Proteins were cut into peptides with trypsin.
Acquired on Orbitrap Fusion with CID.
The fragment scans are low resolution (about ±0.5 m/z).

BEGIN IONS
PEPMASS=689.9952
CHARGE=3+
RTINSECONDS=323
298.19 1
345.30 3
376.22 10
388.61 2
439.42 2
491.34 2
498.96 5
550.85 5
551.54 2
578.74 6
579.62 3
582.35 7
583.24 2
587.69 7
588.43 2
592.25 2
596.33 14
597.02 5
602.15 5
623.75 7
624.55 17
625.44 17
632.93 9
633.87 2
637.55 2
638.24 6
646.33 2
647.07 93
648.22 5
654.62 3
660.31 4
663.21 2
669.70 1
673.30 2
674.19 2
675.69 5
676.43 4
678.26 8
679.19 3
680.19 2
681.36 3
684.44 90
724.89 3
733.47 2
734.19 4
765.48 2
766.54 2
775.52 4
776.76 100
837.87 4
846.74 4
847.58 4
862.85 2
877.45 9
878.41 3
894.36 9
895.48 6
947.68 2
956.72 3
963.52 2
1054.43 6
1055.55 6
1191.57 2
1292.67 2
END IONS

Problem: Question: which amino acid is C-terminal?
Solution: Lysine, written K.

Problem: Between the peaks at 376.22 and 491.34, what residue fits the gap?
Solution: The gap is 115.12, which matches aspartate (D), residue mass 115.03.

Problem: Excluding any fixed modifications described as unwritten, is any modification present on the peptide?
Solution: Yes. Modification list: a TMT 6/10/11-plex tag on the N-terminus, carbamidomethylation on C7 and a TMT 6/10/11-plex tag on K14.

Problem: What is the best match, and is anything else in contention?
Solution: (tmt)-DAGEYEC(cam)HTPSTDK(tmt) (prob. 99%)

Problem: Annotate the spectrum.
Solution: 345.30 b1, 376.22 y1, 491.34 y2, 578.74 y8-18^2, 592.25 y3, 596.33 b8^2, 602.15 b4, 647.07 b9^2, 724.89 y10-18^2, 837.87 b13-18^2, 846.74 b13^2, 877.45 y6, 878.41 y6 13C, 894.36 b6, 895.48 b6 13C, 1054.43 b7

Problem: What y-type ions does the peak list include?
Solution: y1, y2, y3 and y6.

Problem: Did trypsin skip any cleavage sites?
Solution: Zero missed sites.

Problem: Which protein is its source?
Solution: Immunoglobulin superfamily member 3 (IGSF3, O75054), residues 114 to 127.

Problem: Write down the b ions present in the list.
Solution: b1, b4, b6, b7, b8, b9 and b13.